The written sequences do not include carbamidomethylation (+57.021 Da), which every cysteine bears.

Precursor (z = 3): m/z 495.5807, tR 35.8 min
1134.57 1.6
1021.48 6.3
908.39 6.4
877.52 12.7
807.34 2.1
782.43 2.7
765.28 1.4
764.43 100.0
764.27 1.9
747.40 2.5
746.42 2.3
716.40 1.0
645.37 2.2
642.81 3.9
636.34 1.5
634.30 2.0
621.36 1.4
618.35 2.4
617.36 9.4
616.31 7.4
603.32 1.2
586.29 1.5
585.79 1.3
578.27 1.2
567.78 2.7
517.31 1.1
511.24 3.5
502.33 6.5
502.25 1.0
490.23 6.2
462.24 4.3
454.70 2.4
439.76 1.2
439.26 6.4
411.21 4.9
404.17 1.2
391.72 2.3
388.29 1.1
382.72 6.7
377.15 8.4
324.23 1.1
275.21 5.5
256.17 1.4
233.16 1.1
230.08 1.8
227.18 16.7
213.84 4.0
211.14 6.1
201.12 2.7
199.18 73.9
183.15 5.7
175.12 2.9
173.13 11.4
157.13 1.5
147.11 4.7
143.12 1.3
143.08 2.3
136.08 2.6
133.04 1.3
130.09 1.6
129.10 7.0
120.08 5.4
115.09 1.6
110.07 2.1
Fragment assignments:
y1 +R	175.12
y5	517.31
y6 +Q	645.37
y7 +H	782.43
y7²⁺	391.72
y10²⁺ +DCI	585.79
y11²⁺ +N	642.81
b2 +SL	201.12
y11-NH3²⁺	634.30
a2	173.13
internal LAA	256.17
imm(H)	110.07
imm(C(cam))	133.04
y10²⁺ iso1	586.29
Candidate: SLNDCIHQSLAAR
Confidence in the match: 0.70
Precursor neutral mass: 1483.720 Da

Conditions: Sample organism: Danio rerio. Proteins were cut into peptides with trypsin. Instrument used: Q Exactive HF. Fragmentation used: HCD.